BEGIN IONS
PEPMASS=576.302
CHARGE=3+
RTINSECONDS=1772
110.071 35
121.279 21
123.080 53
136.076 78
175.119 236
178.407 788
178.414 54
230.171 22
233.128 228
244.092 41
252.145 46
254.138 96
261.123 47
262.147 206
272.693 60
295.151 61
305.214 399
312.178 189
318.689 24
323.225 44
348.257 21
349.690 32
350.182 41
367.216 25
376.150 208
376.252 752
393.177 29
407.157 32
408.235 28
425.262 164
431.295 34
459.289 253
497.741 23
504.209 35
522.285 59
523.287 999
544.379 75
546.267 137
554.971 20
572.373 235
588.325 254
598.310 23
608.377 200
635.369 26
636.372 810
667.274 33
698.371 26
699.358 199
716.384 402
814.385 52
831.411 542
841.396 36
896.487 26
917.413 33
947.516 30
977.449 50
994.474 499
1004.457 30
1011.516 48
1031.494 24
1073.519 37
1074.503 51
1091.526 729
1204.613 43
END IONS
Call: [+304.2071]-AM[+15.9949]LPYDQYLHR, probability 99%
PTMs: a TMTpro tag on the N-terminus and oxidation on M2 | Elemental formula: C72[13C]7H120N18[15N]2O21S | Calculated monoisotopic mass: 1725.8833 Da | Bonds covered: 10 of 10 | Source protein: Glucose-6-phosphate isomerase (GPI, P06744) | Protein's organism: Homo sapiens | Precursor neutral mass: 1725.884 Da | Residues the ladder does not order: none
Explained peaks: b2 at 523.287 | b3 at 636.372 | b1 at 376.252 | y8 at 1091.526 | y6 at 831.411 | y7 at 994.474 | y5 at 716.384 | cleaved tag at 305.214 | y4 at 588.325 | b2-CH4SO at 459.289 | y1 at 175.119 | b3-CH4SO at 572.373 | int(PY-CO) at 233.128 | int(PYD) at 376.150 | a3 at 608.377 | y5-NH3 at 699.358 | y2 at 312.178 | y3 at 425.262 | y8 2+ at 546.267 | immonium Y at 136.076 | y2-NH3 at 295.151 | y6-NH3 at 814.385 | y8-NH3 at 1074.503 | y7-NH3 at 977.449 | b6 at 1011.516 | int(PY) at 261.123 | y9 at 1204.613 | y5-NH3 2+ at 350.182 | int(DQ) at 244.092 | y8-H2O at 1073.519 | immonium H at 110.071 | int(PYDQ) at 504.209 | int(PYDQY) at 667.274 | int(YDQ) at 407.157 | b6-CH4SO at 947.516 | y3-NH3 at 408.235 | b5 at 896.487 | y7 2+ at 497.741 | a1 at 348.257 | precursor-CH4SO 3+ at 554.971

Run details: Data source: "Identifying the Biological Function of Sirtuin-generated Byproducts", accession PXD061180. Organism of origin: Homo sapiens. Sample details: strain: HCT116; material: cell lysate; extract: soluble fraction after 48-58 °C heat gradient; multiplexed treatments: water control, O-acetyl-ADP-ribose, ADP-ribose, nicotinamide, NAD, AMP (1 mM each). For digestion, trypsin was used. Mass spectrometer: Orbitrap Fusion Lumos. Fragmentation method: HCD.